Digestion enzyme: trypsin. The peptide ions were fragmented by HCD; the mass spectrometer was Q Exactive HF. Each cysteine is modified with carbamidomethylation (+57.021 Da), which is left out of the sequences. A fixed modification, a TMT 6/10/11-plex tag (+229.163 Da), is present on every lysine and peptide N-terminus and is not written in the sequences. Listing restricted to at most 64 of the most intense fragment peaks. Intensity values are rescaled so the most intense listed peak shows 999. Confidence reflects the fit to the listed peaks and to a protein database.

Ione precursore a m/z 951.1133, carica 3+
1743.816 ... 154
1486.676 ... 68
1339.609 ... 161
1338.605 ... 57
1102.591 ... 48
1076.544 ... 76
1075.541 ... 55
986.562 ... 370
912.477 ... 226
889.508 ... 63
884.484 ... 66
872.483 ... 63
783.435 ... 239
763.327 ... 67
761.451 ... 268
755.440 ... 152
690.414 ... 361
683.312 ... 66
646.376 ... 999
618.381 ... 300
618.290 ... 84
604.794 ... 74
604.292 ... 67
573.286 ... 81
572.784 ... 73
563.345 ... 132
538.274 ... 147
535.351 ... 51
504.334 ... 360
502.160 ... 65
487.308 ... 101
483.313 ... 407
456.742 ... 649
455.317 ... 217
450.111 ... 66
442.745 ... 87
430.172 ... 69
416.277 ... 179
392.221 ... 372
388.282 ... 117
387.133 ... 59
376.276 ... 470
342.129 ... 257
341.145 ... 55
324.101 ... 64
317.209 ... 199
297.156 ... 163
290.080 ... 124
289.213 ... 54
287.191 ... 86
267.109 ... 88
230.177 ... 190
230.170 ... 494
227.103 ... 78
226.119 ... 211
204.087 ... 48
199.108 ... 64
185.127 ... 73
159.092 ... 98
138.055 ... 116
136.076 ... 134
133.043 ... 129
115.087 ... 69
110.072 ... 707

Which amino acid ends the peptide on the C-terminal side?
Lysine, K.

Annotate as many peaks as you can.
376.276 y_1
504.334 y_2
690.414 y_3
761.451 y_4
889.508 y_5
986.562 y_6
287.191 b_1
483.313 b_3
646.376 b_4
783.435 b_5
392.221 b_5 2+
912.477 b_6
456.742 b_6 2+
1075.541 b_7
538.274 b_7 2+
618.290 b_8 2+
487.308 y_2-NH3
872.483 y_5-NH3
455.317 a_3
618.381 a_4
755.440 a_5
884.484 a_6
199.108 internal PE-CO
226.119 internal PQ
227.103 internal PE
267.109 internal HE
290.080 internal CE
297.156 internal PQA
324.101 internal YC
341.145 internal DPQ
342.129 internal PED
387.133 internal ECP
430.172 internal YHE
450.111 internal CEC
502.160 internal CPED
110.072 imm H
133.043 imm C(cam)
136.076 imm Y
159.092 imm W
230.170 whole tag

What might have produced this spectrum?
GPVYHEYCECPEDPQAWQK
How sure: almost certain

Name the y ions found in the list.
y1, y2, y3, y4, y5 and y6.

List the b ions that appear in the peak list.
b1, b3, b4, b5, b6, b7 and b8.

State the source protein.
Protein O-glucosyltransferase 3 (POGLUT3, Q7Z4H8), residues 134 to 152.